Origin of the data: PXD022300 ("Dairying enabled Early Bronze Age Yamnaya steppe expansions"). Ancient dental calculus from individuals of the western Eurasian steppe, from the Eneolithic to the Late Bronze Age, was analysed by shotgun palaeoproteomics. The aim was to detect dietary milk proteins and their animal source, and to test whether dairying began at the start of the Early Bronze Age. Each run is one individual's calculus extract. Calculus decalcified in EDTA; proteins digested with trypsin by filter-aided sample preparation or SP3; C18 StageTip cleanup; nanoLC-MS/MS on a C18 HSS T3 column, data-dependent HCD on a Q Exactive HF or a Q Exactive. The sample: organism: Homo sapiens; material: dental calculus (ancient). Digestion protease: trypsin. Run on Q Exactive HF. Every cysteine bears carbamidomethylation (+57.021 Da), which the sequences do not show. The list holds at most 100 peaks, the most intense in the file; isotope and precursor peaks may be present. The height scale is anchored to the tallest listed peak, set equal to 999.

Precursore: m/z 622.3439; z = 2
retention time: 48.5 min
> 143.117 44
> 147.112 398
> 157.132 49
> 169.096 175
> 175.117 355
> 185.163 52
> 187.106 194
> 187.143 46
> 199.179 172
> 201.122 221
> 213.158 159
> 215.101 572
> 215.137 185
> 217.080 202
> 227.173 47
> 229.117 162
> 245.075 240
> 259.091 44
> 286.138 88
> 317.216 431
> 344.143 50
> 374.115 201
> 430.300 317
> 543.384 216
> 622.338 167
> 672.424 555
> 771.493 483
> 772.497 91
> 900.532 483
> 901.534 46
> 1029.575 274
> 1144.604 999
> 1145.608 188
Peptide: VN[+0.9840]EEVEIIGIK
P(correct): 0.99
Alternative assignments: none
PTMs: deamidation on N2 | Formula: C55H94N12O20 | Theoretical neutral mass: 1242.6707 Da | Intensity explained: 85% | Bond coverage: 9 of 10 | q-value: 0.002
Fragment matches:
147.112: y(1)
187.106: a(2)
199.179: internal II-CO
201.122: internal EV-CO
215.101: b(2)
217.080: internal N[+0.9840]E-CO
227.173: internal II
229.117: internal EV
245.075: internal N[+0.9840]E
259.091: internal EE
317.216: y(3)
344.143: b(3)
374.115: internal N[+0.9840]EE
430.300: y(4)
543.384: y(5)
622.338: precursor++
672.424: y(6)
771.493: y(7)
772.497: y(7) 13C
900.532: y(8)
901.534: y(8) 13C
1029.575: y(9)
1144.604: y(10)
1145.608: y(10) 13C